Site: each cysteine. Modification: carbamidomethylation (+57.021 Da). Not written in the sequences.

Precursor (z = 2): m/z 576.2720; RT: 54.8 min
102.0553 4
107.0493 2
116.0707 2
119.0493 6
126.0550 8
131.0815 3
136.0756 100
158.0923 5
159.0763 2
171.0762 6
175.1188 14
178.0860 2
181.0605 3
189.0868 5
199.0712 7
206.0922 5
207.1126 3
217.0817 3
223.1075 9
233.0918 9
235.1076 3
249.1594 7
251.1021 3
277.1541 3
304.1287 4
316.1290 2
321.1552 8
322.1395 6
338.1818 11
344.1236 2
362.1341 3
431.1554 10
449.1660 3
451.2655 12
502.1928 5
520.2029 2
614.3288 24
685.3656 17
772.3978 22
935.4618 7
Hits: {"ESYSAYIYR": "99%"}
Formula: C53H74N12O17; Monoisotopic mass: 1150.5295 Da; Precursor error: -0.0 ppm; Share of listed intensity explained: 85%; Cleavages seen: 7 of 8; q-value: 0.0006; Precursor neutral mass: 1150.529 Da
Annotation:
102.0553 4 a1
107.0493 2 ?
116.0707 2 ?
119.0493 6 ?
126.0550 8 ?
131.0815 3 internal SA-CO
136.0756 100 imm Y
158.0923 5 y1-NH3
159.0763 2 internal SA
171.0762 6 ?
175.1188 14 y1
178.0860 2 ?
181.0605 3 ?
189.0868 5 a2
199.0712 7 b2-H2O
206.0922 5 ?
207.1126 3 internal AY-CO
217.0817 3 b2
223.1075 9 internal SY-CO
233.0918 9 internal SY-H2O
235.1076 3 internal AY
249.1594 7 internal YI-CO
251.1021 3 internal SY
277.1541 3 internal YI
304.1287 4 internal YSA-H2O
316.1290 2 ?
321.1552 8 y2-NH3
322.1395 6 internal YSA
338.1818 11 y2
344.1236 2 ?
362.1341 3 b3-H2O
431.1554 10 ?
449.1660 3 b4-H2O
451.2655 12 y3
502.1928 5 ?
520.2029 2 b5-H2O
614.3288 24 y4
685.3656 17 y5
772.3978 22 y6
935.4618 7 y7

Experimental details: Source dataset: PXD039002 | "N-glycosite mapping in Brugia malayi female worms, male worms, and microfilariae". Sampled organism(s): Brugia malayi. Recorded for this sample: material: microfilariae; time: microfilariae; treatment: PNGase F deglycosylation in 18O water; extract: total tryptic peptides (no enrichment). Protein cleavage by trypsin. The spectra come from Q Exactive, and fragmentation was by HCD.